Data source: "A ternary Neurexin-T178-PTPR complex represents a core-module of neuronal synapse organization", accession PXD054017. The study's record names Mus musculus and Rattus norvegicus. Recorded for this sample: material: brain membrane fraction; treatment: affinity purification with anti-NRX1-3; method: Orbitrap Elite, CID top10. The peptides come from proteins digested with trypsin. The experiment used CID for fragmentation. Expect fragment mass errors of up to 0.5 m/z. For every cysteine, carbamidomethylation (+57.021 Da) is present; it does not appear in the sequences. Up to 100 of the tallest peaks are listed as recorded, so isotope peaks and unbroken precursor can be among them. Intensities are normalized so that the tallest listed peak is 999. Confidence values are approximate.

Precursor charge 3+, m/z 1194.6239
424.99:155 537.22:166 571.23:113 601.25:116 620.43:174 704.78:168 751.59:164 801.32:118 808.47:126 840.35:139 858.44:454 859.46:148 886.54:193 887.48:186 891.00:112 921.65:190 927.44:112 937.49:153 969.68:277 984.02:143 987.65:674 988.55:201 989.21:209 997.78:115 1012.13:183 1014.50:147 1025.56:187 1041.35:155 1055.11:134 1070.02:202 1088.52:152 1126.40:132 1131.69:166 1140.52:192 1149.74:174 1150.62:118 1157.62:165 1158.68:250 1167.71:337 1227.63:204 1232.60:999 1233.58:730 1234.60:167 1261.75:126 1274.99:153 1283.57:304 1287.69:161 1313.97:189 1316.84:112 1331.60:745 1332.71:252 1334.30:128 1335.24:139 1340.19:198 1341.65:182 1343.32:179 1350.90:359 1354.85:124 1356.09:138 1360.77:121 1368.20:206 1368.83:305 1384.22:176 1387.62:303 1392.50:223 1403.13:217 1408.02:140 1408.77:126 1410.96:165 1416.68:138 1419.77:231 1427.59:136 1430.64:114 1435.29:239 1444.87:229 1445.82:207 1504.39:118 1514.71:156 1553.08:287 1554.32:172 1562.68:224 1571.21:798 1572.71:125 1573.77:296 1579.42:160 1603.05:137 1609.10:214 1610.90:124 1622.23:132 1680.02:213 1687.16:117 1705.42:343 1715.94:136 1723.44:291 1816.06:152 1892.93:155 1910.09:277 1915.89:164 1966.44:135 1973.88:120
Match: IQSIPLVIGQFLEAVDQNTAIVGSTT[+27.9949]GSNYYVR 25% or IQSIPLVIGQFLEAVDQNTAIVGST[+27.9949]TGSNYYVR 10% or another sequence or form 65%
Fragment assignments under the best match:
y11: 1232.60
y29++: 1571.21
y12: 1331.60
y11 isotope: 1233.58
y18++ or y8: 987.65
y7: 858.44
y25-H2O++: 1350.90
y12 isotope: 1332.71
y13: 1444.87
b15: 1609.10
y13 isotope: 1445.82
b9: 921.65
y10-H2O: 1157.62
b7: 751.59
y9: 1088.52
y7 isotope: 859.46
y7-H2O: 840.35
y26++: 1416.68
b21++: 1126.40
y18: 1973.88
y6: 801.32